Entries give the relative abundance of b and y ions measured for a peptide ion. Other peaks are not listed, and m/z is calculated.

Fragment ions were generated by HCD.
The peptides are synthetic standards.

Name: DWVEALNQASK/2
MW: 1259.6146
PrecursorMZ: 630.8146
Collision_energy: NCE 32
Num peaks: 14
147.113 40 y1
234.145 60 y2
302.114 999 b2
305.182 80 y3
401.182 120 b3
433.241 70 y4
530.225 40 b4
547.283 200 y5
601.262 30 b5
660.367 190 y6
714.346 30 b6
731.405 370 y7
860.447 579 y8
959.516 400 y9

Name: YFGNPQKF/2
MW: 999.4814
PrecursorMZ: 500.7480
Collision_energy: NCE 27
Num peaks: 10
166.086 300 y1
294.181 180 y2
311.139 230 b2
368.160 80 b3
482.203 130 b4
519.293 330 y4
690.357 999 y6
707.315 80 b6
835.410 100 b7
837.425 400 y7

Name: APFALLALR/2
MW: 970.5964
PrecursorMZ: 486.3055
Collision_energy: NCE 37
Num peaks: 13
169.097 330 b2
175.119 220 y1
288.203 50 y2
316.166 310 b3
359.240 170 y3
387.203 70 b4
450.787 70 y8++
472.324 370 y4
500.287 10 b5
585.408 480 y5
656.445 999 y6
803.514 929 y7
900.567 60 y8

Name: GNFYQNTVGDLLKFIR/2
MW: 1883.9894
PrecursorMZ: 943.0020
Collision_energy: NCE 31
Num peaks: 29
172.072 370 b2
175.119 270 y1
288.203 170 y2
319.140 849 b3
435.271 440 y3
482.203 160 b4
563.366 260 y4
581.353 20 y10++
610.262 80 b5
638.375 80 y11++
676.450 130 y5
702.404 150 y12++
724.305 50 b6
783.936 300 y13++
789.535 360 y6
825.353 70 b7
857.470 170 y14++
904.561 130 y7
914.491 20 y15++
924.421 30 b8
961.583 999 y8
1060.651 440 y9
1096.469 20 b10
1161.699 360 y10
1275.742 549 y11
1403.801 270 y12
1566.864 70 y13
1597.801 20 b14
1710.885 30 b15

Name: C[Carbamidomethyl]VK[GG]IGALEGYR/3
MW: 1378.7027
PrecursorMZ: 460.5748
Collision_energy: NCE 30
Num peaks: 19
175.119 140 y1
251.626 20 b3++
260.106 100 b2
308.168 20 b4++
319.169 60 y5++
338.182 50 y2
372.197 30 b6++
395.204 679 y3
502.244 110 b3
524.246 999 y4
560.809 30 y9++
615.328 30 b4
637.330 340 y5
672.350 30 b5
708.367 100 y6
743.387 140 b6
765.389 300 y7
856.471 20 b7
878.473 40 y8

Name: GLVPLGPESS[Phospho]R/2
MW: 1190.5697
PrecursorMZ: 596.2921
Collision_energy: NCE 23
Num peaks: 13
171.113 50 b2
270.181 110 b3
367.234 10 b4
413.179 10 y7++
461.705 999 y8++
480.318 10 b5
511.239 90 y9++
537.340 20 b6
567.781 20 y10++
655.245 20 y5
712.266 70 y6
825.350 10 y7
922.403 370 y8

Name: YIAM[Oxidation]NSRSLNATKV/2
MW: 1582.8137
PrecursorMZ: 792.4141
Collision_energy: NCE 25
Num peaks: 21
246.181 811 y2
277.155 275 b2
347.229 362 y3
348.192 101 b3
418.266 174 y4
495.227 130 b4
532.309 130 y5
583.785 246 b10++
618.822 101 y11++
619.303 449 b11++
654.340 912 y12++
669.827 536 b12++
710.882 261 y13++
733.875 999 b13++
852.403 87 b7
1052.519 362 b9
1089.601 101 y10
1166.562 304 b10
1237.599 652 b11
1307.674 203 y12
1338.647 984 b12

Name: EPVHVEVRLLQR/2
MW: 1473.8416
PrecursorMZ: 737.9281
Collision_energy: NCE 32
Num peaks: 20
175.119 305 y1
227.103 42 b2
303.178 28 y2
326.171 28 b3
392.761 28 y6++
416.262 14 y3
463.230 42 b4
529.346 55 y4
562.298 42 b5
575.346 166 y9++
624.880 55 y10++
650.872 42 b11++
673.407 999 y11++
691.341 28 b6
784.515 83 y6
913.558 28 y7
946.510 28 b8
1012.626 28 y8
1172.679 42 b10
1300.737 83 b11

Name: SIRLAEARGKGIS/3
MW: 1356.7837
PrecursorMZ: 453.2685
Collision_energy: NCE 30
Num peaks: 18
106.050 500 y1
201.123 90 b2
219.134 60 y2
271.176 20 b5++
335.698 70 b6++
344.709 829 y7++
357.224 40 b3
404.250 40 y4
444.749 30 y9++
449.267 70 b8++
461.272 20 y5
541.346 60 b5
541.825 410 b10++
570.336 999 b11++
579.341 60 y11++
626.878 519 b12++
635.883 90 y12++
670.388 659 b6